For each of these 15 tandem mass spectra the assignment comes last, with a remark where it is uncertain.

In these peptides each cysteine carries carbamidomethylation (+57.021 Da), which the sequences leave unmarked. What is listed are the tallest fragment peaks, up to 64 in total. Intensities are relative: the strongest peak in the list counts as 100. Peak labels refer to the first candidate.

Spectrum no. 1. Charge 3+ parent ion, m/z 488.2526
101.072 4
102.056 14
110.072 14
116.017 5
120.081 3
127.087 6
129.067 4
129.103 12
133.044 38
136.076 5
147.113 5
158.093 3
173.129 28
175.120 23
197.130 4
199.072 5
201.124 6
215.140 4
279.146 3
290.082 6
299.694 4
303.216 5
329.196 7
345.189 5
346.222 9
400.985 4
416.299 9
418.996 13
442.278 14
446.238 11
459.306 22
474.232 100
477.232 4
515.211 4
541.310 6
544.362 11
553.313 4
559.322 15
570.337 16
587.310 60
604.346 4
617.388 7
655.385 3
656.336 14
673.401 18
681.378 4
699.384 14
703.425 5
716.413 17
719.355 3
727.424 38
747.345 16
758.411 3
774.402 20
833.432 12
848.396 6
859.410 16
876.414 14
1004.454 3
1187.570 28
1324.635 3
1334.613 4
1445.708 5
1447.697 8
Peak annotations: 175.12 [y1 +R], 346.22 [y2 +K[+43.0058]], 459.31 [y3 +L], 716.41 [y5 +EQ], 345.19 [b3 +RTS], 474.23 [b4 +E], 587.31 [b5 +I], 747.35 [b6 +C], 1004.45 [b8 +EQ], 158.09 [y1-NH3], 329.20 [y2-NH3], 442.28 [y3-NH3], 570.34 [y4-NH3], 699.38 [y5-NH3], 859.41 [y6-NH3], 1187.57 [y9-H2O], 446.24 [a4], 559.32 [a5], 719.36 [a6], 290.08 [int(CE)], 101.07 [imm. Q], 102.06 [imm. E], 133.04 [imm. C(cam)]
Leading candidate: RTSEICEQLK[+43.0058]R (confidence 90%)

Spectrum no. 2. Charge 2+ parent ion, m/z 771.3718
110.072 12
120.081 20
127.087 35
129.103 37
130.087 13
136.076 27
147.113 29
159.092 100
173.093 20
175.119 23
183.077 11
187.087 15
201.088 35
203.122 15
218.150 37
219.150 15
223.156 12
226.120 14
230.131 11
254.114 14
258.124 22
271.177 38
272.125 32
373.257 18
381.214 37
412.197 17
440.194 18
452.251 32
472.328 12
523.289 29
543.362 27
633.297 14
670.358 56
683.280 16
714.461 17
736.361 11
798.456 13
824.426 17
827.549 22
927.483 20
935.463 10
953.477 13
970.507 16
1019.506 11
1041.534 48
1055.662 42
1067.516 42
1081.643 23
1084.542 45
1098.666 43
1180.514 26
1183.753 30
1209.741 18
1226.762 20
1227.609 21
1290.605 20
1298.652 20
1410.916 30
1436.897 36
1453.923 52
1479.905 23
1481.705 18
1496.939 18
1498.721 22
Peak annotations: 147.11 [y1 +K], 218.15 [y2 +A], 381.21 [y3 +Y], 452.25 [y4 +A], 523.29 [y5 +A], 670.36 [y6 +F], 970.51 [y8 +EK[+43.0058]], 1084.54 [y9 +N], 201.09 [b2 +EA], 272.13 [b3 +A], 129.10 [y1-H2O], 130.09 [y1-NH3], 824.43 [y7-NH3], 953.48 [y8-NH3], 1067.52 [y9-NH3], 183.08 [b2-H2O], 254.11 [b3-H2O], 440.19 [b4-H2O], 683.28 [b6-H2O], 173.09 [a2], 230.13 [int(AW-CO)], 258.12 [int(AW)], 120.08 [imm. F], 136.08 [imm. Y], 159.09 [imm. W]
Leading candidate: EAAWNEK[+43.0058]FAAYAK (confidence 90%)

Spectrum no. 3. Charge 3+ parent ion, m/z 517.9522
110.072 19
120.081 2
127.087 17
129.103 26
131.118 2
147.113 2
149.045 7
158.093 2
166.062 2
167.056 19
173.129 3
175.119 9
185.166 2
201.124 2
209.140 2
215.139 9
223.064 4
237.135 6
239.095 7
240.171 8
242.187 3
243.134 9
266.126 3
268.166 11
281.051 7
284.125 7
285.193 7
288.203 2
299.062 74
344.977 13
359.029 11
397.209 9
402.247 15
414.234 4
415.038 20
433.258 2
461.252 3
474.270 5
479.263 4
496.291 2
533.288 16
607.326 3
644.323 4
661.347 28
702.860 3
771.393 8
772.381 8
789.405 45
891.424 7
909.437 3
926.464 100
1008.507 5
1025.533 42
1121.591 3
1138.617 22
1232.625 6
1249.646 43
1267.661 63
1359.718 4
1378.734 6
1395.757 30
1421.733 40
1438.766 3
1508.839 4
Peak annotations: 175.12 [y1 +R], 288.20 [y2 +L], 402.25 [y4 +GG], 533.29 [y5 +M], 661.35 [y6 +Q], 789.41 [y7 +Q], 926.46 [y8 +H], 1025.53 [y9 +V], 1138.62 [y10 +I], 1267.66 [y11 +E], 1438.77 [y12 +K[+43.0058]], 285.19 [b2 +LK[+43.0058]], 414.23 [b3 +E], 158.09 [y1-NH3], 644.32 [y6-NH3], 772.38 [y7-NH3], 909.44 [y8-NH3], 1008.51 [y9-NH3], 1121.59 [y10-NH3], 1249.65 [y11-H2O], 1421.73 [y12-NH3], 268.17 [b2-NH3], 397.21 [b3-NH3], 1359.72 [b12-H2O], 209.14 [int(VH-CO)], 215.14 [int(EI-CO)], 237.14 [int(VH)], 243.13 [int(EI)], 266.13 [int(HQ)], 479.26 [int(EIVH)], 110.07 [imm. H]
Leading candidate: LK[+43.0058]EIVHQQMGGLR (confidence 90%)

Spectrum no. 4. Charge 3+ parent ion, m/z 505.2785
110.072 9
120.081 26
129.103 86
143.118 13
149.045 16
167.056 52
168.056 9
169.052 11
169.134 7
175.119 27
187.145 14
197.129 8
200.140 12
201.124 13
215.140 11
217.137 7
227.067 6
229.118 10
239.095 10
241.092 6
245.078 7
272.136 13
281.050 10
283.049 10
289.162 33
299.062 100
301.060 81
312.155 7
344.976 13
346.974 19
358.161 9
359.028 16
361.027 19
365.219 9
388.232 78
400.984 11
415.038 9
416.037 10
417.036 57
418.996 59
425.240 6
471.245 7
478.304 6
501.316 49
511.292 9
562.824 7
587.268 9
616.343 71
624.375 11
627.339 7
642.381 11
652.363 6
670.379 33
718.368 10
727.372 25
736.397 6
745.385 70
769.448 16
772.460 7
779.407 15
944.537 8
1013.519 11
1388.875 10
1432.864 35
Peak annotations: 175.12 [y1 +R], 289.16 [y2 +N], 388.23 [y3 +V], 501.32 [y4 +L], 616.34 [y5 +D], 745.39 [y6 +E], 200.14 [b2 +AK], 670.38 [b6], 769.45 [b7 +V], 1013.52 [b9 +ED], 272.14 [y2-NH3], 727.37 [y6-H2O], 425.24 [b4-NH3], 652.36 [b6-H2O], 642.38 [a6], 358.16 [int(LES[+27.9949])], 471.25 [int(LES[+27.9949]L)]
Leading candidate: AKLES[+27.9949]LVEDLVNR (confidence 70%); else something unlisted (confidence 30%)

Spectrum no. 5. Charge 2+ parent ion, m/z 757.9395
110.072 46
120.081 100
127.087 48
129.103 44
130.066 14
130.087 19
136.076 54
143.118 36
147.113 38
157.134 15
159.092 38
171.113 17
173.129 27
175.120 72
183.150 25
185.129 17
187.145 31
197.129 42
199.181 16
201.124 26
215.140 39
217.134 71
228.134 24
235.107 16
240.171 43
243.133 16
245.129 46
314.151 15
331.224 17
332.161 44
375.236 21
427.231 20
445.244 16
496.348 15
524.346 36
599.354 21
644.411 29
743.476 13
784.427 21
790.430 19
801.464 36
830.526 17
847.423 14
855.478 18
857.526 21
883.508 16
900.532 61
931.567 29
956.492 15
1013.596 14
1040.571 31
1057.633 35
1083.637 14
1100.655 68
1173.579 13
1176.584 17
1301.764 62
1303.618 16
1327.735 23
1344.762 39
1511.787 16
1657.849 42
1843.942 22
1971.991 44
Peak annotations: 147.11 [y1 +K], 375.24 [y3 +GK[+43.0058]], 801.46 [y7], 900.53 [y8 +V], 1013.60 [y9 +I], 1100.66 [y10 +S], 1344.76 [y12 +PF], 171.11 [b2 +GL], 129.10 [y1-H2O], 130.09 [y1-NH3], 784.43 [y7-NH3], 883.51 [y8-NH3], 1327.74 [y12-NH3], 143.12 [a2], 240.17 [a3], 314.15 [int(PFS-H2O)], 332.16 [int(PFS)], 427.23 [int(NQAL)], 445.24 [int(LPFS)], 120.08 [imm. F]
Leading candidate: GLPFSIVNQALGK[+43.0058]K (confidence 80%); else something unlisted (confidence 20%)

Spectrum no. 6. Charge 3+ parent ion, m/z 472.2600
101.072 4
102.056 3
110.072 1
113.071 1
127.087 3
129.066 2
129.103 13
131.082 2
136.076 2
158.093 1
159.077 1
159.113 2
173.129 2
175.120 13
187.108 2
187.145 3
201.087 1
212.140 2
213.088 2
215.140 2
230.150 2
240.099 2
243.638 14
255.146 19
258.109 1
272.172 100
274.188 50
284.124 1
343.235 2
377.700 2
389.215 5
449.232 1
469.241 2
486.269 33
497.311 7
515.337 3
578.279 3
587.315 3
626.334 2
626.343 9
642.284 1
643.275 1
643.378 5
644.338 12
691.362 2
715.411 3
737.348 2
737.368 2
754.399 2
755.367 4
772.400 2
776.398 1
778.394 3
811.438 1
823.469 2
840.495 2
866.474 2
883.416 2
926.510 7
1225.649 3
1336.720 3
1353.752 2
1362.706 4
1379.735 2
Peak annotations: 175.12 [y1 +R], 274.19 [y2 +V], 389.22 [y3 +D], 486.27 [y4 +P], 243.64 [y4^2], 587.32 [y5 +T], 644.34 [y6 +G], 772.40 [y7 +Q], 230.15 [b2 +KT], 343.24 [b3 +L], 643.38 [b5 +K[+43.0058]E], 158.09 [y1-NH3], 469.24 [y4-NH3], 755.37 [y7-NH3], 377.70 [y7-H2O^2], 212.14 [b2-H2O], 497.31 [b4-NH3], 811.44 [b7-NH3], 131.08 [int(GT-CO)], 159.08 [int(GT)], 187.15 [int(TL-CO)], 213.09 [int(PD)], 215.14 [int(TL)], 240.10 [int(EQ-H2O)], 258.11 [int(EQ)], 101.07 [imm. Q], 102.06 [imm. E]
Leading candidate: KTLK[+43.0058]EQGTPDVR (confidence 90%)

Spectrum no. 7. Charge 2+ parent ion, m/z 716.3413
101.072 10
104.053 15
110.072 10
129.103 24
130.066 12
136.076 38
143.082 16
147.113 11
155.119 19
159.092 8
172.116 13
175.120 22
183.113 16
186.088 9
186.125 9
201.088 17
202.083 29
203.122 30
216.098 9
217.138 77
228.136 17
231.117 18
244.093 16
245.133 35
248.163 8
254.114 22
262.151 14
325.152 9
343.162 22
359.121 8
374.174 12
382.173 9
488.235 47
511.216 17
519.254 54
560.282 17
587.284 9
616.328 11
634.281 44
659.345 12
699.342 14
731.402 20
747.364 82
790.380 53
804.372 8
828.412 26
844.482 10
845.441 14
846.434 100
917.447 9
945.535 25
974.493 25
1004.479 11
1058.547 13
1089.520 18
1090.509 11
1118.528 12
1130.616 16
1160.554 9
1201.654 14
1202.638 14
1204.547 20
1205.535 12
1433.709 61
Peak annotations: 175.12 [y1 +R], 262.15 [y2 +S], 519.25 [y5 +GAE], 634.28 [y6 +D], 747.36 [y7 +I], 846.43 [y8 +V], 974.49 [y9 +Q], 1089.52 [y10 +N[+0.9840]], 1204.55 [y11 +D], 228.14 [b2 +IN], 343.16 [b3 +D], 325.15 [b3-H2O], 244.09 [int(DGA)], 359.12 [int(DN[+0.9840]Q)], 101.07 [imm. Q]
Leading candidate: INDN[+0.9840]QVIDGAESR (confidence 99%)

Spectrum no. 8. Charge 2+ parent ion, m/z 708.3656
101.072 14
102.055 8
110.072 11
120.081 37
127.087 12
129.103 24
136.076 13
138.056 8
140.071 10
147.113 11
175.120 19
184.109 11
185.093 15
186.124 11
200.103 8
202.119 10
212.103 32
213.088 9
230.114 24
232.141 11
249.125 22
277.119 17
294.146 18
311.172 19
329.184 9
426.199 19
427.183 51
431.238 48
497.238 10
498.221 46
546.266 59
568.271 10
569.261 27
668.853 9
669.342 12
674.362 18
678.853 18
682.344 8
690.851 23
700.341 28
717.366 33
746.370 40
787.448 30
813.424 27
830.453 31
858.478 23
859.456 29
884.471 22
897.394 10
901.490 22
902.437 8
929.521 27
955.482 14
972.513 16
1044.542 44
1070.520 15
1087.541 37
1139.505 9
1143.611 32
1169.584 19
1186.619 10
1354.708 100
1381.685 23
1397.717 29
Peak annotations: 175.12 [y1 +R], 232.14 [y2 +G], 431.24 [y4 +AQ], 546.27 [y5 +D], 717.37 [y6 +K[+43.0058]], 830.45 [y7 +L], 901.49 [y8 +A], 1087.54 [y10 +DA], 1186.62 [y11 +V], 230.11 [b2 +QT], 329.18 [b3 +V], 700.34 [y6-NH3], 813.42 [y7-NH3], 884.47 [y8-NH3], 1070.52 [y10-NH3], 1169.58 [y11-NH3], 212.10 [b2-H2O], 213.09 [b2-NH3], 311.17 [b3-H2O], 426.20 [b4-H2O], 427.18 [b4-NH3], 497.24 [b5-H2O], 498.22 [b5-NH3], 568.27 [b6-H2O], 569.26 [b6-NH3], 682.34 [b7-NH3], 101.07 [a1], 202.12 [a2], 200.10 [int(AQ)]
Leading candidate: QTVDAALK[+43.0058]DAQGR (confidence 90%)

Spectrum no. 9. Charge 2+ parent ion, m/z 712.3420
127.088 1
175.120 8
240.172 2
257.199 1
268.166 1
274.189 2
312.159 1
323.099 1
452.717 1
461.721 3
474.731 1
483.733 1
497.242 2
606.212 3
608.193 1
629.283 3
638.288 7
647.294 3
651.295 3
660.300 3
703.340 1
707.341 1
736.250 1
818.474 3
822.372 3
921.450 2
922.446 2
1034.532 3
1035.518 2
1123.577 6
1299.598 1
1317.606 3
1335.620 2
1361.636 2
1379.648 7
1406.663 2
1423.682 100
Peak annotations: 175.12 [y1 +R], 274.19 [y2 +V], 818.47 [y7], 323.10 [b4], 606.21 [b7 +APD], 1335.62 [y13-NH3], 703.34 [p-H2O^2], 1423.68 [p]
Leading candidate: AGGDAPDQTTTIVR + a sodium ion in place of a proton (+21.982 Da) (site open) (confidence 40%); else something unlisted (confidence 60%)

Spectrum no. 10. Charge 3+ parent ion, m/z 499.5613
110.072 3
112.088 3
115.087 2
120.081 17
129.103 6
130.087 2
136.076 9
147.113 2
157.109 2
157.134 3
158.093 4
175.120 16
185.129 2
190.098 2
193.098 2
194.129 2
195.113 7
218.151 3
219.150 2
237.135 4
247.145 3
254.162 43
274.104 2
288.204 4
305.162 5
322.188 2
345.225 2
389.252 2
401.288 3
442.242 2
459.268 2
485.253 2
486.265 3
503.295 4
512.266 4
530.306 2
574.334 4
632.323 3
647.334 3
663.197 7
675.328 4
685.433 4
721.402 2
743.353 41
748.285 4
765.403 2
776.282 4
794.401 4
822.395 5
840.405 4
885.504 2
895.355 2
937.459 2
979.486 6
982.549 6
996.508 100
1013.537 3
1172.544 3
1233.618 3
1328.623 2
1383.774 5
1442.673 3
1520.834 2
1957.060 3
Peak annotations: 175.12 [y1 +R], 288.20 [y2 +L], 389.25 [y3 +T], 503.30 [y4 +N], 574.33 [y5 +A], 721.40 [y6 +F], 663.20 [b6], 776.28 [b7 +I], 157.11 [y1-H2O], 158.09 [y1-NH3], 486.27 [y4-NH3], 748.29 [a7], 110.07 [imm. H], 112.09 [imm. R-NH3], 120.08 [imm. F]
Leading candidate: AGEEHDIFANTLR with an aluminium ion in place of three protons (+23.958 Da) (unlocalised) (confidence 75%); else something unlisted (confidence 25%)

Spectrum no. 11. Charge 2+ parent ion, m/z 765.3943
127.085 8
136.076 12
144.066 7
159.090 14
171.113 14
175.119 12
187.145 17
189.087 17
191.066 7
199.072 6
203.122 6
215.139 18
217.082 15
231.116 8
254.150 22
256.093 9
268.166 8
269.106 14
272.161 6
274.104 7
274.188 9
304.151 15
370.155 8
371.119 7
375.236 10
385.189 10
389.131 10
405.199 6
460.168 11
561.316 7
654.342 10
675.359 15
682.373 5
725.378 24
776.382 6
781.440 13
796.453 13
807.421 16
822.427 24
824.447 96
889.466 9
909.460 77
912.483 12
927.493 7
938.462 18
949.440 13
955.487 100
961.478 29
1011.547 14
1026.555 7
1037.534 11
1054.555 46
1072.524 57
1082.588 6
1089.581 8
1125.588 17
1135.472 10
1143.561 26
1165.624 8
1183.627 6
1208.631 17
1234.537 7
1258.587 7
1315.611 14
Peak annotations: 191.07 [y2 +GD], 304.15 [y3 +L], 405.20 [y4 +T], 269.11 [b2 +MH], 370.16 [b3 +T], 654.34 [b5 +IK[+43.0058]], 725.38 [b6 +A], 824.45 [b7 +V], 955.49 [b8 +M], 1054.56 [b9 +V], 1125.59 [b10 +A], 807.42 [b7-NH3], 938.46 [b8-NH3], 1037.53 [b9-NH3], 1208.63 [b11-H2O], 796.45 [a7], 927.49 [a8], 1026.56 [a9], 254.15 [int(VAT-H2O)], 272.16 [int(VAT)]
Leading candidate: MHTIK[+43.0058]AVMVATLGD (confidence 90%)

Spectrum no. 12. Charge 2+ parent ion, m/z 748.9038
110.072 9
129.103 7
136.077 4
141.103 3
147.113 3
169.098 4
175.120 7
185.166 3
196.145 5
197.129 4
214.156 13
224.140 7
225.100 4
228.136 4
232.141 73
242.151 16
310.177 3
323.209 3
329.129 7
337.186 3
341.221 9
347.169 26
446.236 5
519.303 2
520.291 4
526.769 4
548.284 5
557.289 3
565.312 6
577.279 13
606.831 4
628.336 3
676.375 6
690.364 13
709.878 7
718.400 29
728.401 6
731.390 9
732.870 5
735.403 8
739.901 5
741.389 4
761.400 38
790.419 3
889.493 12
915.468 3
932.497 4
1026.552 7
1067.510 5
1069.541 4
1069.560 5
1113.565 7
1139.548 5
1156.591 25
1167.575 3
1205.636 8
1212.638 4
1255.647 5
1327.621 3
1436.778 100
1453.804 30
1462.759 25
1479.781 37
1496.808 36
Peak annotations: 175.12 [y1 +R], 232.14 [y2 +G], 932.50 [y8], 1069.56 [y9 +H], 1156.59 [y10 +S], 628.34 [y11^2 +V], 242.15 [b2 +QL], 341.22 [b3 +V], 565.31 [b5 +SH], 915.47 [y8-NH3], 526.77 [y9-NH3^2], 224.14 [b2-H2O], 323.21 [b3-H2O], 548.28 [b5-NH3], 214.16 [a2], 739.90 [p-H2O^2], 1496.81 [p], 110.07 [imm. H]
Leading candidate: QLVSHK[+27.9949]AIM[+15.9949]VNGR (confidence 35%); else something unlisted (confidence 65%)

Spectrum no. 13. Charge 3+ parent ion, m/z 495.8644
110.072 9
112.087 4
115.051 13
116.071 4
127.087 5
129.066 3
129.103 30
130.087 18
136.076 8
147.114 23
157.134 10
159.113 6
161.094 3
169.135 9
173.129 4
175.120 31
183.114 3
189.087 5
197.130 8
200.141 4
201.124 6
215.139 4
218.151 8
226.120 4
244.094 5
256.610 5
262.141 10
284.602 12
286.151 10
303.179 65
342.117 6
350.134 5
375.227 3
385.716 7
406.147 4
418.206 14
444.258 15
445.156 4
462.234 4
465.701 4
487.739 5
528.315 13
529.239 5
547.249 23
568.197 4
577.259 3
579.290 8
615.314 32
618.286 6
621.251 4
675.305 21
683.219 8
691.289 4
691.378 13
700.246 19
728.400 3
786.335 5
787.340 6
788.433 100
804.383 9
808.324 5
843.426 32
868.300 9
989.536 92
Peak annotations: 175.12 [y1 +R], 303.18 [y2 +Q], 418.21 [y3 +D], 547.25 [y4 +E], 618.29 [y5 +A], 675.31 [y6 +G], 115.05 [b2 +GG], 568.20 [b6], 683.22 [b7 +D], 868.30 [b9 +QG], 286.15 [y2-NH3], 529.24 [y4-H2O], 786.34 [y7-NH3], 112.09 [imm. R-NH3]
Leading candidate: GGESVNDQGAEDQR with an aluminium ion in place of three protons (+23.958 Da) (unlocalised) (confidence 90%)

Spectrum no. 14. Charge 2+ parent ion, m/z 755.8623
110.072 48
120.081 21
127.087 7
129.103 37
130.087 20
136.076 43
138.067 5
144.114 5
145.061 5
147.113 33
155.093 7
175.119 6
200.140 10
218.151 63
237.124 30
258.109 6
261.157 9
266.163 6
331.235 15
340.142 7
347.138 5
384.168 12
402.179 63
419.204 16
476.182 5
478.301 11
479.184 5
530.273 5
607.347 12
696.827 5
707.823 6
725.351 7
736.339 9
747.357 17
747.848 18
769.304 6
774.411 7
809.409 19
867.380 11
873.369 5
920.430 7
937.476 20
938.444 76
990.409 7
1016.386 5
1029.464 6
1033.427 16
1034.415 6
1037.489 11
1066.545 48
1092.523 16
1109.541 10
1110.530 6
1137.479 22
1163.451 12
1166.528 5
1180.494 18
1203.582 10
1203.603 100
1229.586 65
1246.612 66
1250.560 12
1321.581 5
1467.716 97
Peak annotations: 147.11 [y1 +K], 218.15 [y2 +A], 331.24 [y3 +I], 478.30 [y4 +F], 607.35 [y5 +E], 809.41 [y7 +SD], 938.44 [y8 +E], 1109.54 [y9 +K[+43.0058]], 1246.61 [y10 +H], 402.18 [b3 +TYH], 1033.43 [b8], 1180.49 [b9 +F], 129.10 [y1-H2O], 130.09 [y1-NH3], 200.14 [y2-H2O], 920.43 [y8-H2O], 1092.52 [y9-NH3], 1229.59 [y10-NH3], 696.83 [y11-NH3^2], 384.17 [b3-H2O], 237.12 [a2], 747.36 [p-NH3^2], 110.07 [imm. H], 120.08 [imm. F], 136.08 [imm. Y]
Leading candidate: TYHK[+43.0058]ESDEFIAK (confidence 90%)

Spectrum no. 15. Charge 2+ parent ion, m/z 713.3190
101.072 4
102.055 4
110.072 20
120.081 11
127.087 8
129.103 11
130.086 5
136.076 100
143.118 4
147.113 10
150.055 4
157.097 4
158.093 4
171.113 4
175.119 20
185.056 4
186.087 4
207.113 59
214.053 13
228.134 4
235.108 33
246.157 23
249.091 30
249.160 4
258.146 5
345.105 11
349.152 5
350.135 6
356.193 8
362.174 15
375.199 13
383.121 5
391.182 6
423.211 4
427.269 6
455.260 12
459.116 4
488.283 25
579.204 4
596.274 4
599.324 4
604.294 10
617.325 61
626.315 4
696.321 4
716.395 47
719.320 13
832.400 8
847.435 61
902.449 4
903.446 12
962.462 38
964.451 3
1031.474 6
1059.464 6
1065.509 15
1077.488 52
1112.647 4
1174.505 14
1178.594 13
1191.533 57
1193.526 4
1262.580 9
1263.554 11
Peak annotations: 175.12 [y1 +R], 246.16 [y2 +A], 375.20 [y3 +E], 488.28 [y4 +L], 617.33 [y5 +E], 716.40 [y6 +V], 847.44 [y7 +M], 962.46 [y8 +D], 1077.49 [y9 +N[+0.9840]], 1191.53 [y10 +N], 596.27 [y10^2], 1262.58 [y11 +A], 235.11 [b2 +YA], 349.15 [b3 +N], 579.20 [b5 +N[+0.9840]D], 158.09 [y1-NH3], 1174.51 [y10-NH3], 207.11 [a2], 186.09 [int(AN)], 345.11 [int(NN[+0.9840]D)], 102.06 [imm. E], 136.08 [imm. Y]
Leading candidate: YANN[+0.9840]DMVELEAR (confidence 98%)

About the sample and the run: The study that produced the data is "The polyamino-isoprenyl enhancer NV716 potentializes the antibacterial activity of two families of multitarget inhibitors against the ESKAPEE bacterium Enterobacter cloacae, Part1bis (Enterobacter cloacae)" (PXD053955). The material is from Enterobacter cloacae. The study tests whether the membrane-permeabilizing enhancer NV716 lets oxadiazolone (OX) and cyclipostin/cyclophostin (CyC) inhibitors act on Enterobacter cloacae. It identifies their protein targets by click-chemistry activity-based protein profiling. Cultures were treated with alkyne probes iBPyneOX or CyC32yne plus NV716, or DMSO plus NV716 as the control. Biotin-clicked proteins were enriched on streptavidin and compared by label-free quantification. Digestion: trypsin. The instrument in this experiment was Q Exactive Plus. Where isotope peaks gave a fragment's charge, it was converted to its singly charged m/z.